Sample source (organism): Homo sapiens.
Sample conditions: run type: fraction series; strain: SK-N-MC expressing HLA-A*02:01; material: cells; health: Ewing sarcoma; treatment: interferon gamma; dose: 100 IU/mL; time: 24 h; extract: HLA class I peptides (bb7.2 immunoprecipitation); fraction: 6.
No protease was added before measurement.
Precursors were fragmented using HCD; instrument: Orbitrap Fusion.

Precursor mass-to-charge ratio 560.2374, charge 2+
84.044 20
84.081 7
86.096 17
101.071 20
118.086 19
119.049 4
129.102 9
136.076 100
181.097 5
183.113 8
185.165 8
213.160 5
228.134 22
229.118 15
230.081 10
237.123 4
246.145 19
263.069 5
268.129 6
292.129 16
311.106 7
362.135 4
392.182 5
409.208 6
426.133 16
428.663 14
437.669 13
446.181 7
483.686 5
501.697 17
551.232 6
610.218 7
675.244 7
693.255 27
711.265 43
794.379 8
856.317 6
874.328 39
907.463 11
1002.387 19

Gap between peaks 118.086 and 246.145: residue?
For a gap of 128.059, the match is glutamine (Q), with residue mass 128.059.

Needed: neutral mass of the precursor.
That works out to 1118.460 Da: (m/z − 1.00728) × 2.

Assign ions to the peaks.
84.04: immonium Q-NH3
101.07: immonium Q
118.09: y1
136.08: immonium Y
228.13: y2-H2O
229.12: y2-NH3
246.15: y2
263.07: internal M(ox)D
292.13: internal YQ
311.11: b2
362.14: b3-CH4SO
392.18: y3-NH3
409.21: y3
426.13: b3
551.23: precursor-H2O++
610.22: b5
693.26: b6-H2O
711.27: b6
856.32: b7-H2O
874.33: b7
1002.39: b8

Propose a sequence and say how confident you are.
1. YM(ox)DPSTYQV | near certain

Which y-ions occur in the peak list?
y1, y2 and y3.

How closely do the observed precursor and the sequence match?
The error is +1.1 ppm, given a calculated m/z of 560.2368.